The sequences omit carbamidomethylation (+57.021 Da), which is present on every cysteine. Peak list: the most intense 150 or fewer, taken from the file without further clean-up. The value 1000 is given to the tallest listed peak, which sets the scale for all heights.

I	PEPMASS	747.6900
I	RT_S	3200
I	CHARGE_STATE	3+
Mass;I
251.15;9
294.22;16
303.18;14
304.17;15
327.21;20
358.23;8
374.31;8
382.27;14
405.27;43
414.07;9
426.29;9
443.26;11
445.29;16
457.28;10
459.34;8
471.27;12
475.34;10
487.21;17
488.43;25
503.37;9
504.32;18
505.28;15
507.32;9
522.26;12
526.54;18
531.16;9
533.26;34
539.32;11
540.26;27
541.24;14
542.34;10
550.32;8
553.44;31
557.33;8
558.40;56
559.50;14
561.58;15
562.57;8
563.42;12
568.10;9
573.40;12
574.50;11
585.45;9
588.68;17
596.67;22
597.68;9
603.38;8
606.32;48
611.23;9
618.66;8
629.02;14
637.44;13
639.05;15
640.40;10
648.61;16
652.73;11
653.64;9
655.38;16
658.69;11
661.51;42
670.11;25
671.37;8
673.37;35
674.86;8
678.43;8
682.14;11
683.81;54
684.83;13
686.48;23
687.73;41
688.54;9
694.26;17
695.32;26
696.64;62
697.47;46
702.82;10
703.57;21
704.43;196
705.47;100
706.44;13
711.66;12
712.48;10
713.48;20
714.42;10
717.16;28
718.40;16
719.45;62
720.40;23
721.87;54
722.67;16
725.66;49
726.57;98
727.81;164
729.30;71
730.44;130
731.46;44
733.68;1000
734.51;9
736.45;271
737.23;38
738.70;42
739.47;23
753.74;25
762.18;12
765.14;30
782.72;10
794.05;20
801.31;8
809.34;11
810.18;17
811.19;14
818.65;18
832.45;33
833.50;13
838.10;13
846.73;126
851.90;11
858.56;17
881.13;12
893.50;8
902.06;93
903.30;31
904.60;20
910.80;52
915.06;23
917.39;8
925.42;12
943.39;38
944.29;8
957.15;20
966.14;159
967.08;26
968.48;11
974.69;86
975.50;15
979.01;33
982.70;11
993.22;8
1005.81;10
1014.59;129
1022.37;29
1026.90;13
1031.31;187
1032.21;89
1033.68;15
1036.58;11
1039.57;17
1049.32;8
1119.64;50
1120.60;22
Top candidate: [Carbamyl]-HIQQYGTNHSEAILTENDK (very likely)
Formula: C94H145N29O35; Precursor error: +1.1 ppm; Share of listed intensity explained: 24%; Residues the ladder does not order: T7-H9, S10-A12, T15-K19
Ion assignments:
y5 606.32
y6 719.45
y7 832.45
y10 1119.64
y13++ 736.45
y14++ 765.14
y15++ 846.73
y17++ 974.69
y18++ 1031.31
y9-H2O 1014.59
b3-NH3 405.27
b4-NH3 533.26
y13-H2O++ or y13-NH3++ 727.81
y6 iso1 720.40
y7 iso1 833.50
y10 iso1 1120.60

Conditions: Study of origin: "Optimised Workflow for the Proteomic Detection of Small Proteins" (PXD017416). Sample source (organism): Bacillus subtilis subsp. subtilis str. 168. Enzyme: trypsin. Which fragmentation method? CID. MS2 resolution: low (0.5 m/z tolerance).